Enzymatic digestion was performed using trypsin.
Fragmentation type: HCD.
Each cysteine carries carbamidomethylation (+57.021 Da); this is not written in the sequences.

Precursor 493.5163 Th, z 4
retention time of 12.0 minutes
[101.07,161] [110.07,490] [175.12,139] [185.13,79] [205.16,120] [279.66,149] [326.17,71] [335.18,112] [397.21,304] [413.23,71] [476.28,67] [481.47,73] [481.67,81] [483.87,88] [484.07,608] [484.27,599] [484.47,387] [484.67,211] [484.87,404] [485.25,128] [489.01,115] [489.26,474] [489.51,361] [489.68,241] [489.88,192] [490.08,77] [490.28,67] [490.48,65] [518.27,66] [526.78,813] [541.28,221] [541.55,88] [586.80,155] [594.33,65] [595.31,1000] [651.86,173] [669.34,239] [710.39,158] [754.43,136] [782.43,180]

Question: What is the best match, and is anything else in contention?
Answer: QRQQQLHGERPHLTSR
Probability correct: 0.99

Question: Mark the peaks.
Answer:
- y(1), 175.12
- y(4), 476.28
- y(6), 710.39
- y(9)^2, 526.78
- y(10)^2, 595.31
- y(10)^3, 397.21
- y(11)^2, 651.86
- b(3), 413.23
- b(4), 541.28
- b(5), 669.34
- b(5)^2, 335.18
- b(6), 782.43
- b(8)^3, 326.17
- y(9)-NH3^2, 518.27
- y(10)-NH3^2, 586.80
- a(1), 101.07
- a(6), 754.43
- parent-H2O^4, 489.01
- parent-NH3^4, 489.26
- imm H, 110.07
- parent-NH3^4 isotope, 489.51